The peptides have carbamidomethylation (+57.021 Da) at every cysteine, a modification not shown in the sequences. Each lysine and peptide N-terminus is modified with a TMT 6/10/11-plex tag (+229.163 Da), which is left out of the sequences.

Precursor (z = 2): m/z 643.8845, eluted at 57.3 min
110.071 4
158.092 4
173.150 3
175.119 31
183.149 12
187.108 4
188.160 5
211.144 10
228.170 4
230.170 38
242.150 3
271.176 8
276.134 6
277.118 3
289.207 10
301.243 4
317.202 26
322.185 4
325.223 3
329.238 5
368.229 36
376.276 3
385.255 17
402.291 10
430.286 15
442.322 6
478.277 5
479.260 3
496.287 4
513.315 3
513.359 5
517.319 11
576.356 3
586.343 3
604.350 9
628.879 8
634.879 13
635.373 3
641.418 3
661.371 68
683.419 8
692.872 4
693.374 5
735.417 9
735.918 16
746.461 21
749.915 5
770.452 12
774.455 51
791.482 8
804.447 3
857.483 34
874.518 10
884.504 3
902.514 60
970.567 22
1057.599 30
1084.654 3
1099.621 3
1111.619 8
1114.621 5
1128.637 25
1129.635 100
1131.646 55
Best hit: SISSGIQPIR [very high]
Mods: only the fixed ones; Elemental formula: C53[13C]4H100N15[15N]O17; Monoisotopic mass: 1285.7557 Da; Mass error: -1.0 ppm; Explained intensity: 61%; Bond coverage: 8 of 9; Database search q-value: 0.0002; Source protein: Alanine aminotransferase 1 (Gpt, Q8QZR5); Taxon: Mus musculus; Precursor neutral mass: 1285.754 Da; Peptide ends: one end was not made by the enzyme; Residues the ladder does not order: P8-I9
Ions assigned: 661.371 [b5], 902.514 [b7], 774.455 [b6], 230.170 [intact tag], 368.229 [y3-NH3], 857.483 [y8], 175.119 [y1], 317.202 [b1], 970.567 [y9], 746.461 [a6], 385.255 [y3], 430.286 [b2], 634.879 [p-H2O++], 770.452 [y7], 183.149 [internal PI-CO], 517.319 [b3], 402.291 [a2], 211.144 [internal PI], 874.518 [a7], 289.207 [a1], 604.350 [b4], 683.419 [y6], 271.176 [y2-NH3], 496.287 [y4-NH3], 158.092 [y1-NH3], 513.315 [y4], 576.356 [a4], 884.504 [b7-H2O], 635.373 [p-NH3++], 586.343 [b4-H2O], 242.150 [internal IQ]

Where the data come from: This sample is of Mus musculus origin. Sample details: material: jejunal tissue. Digest: trypsin. Measured on Orbitrap Fusion Lumos (HCD).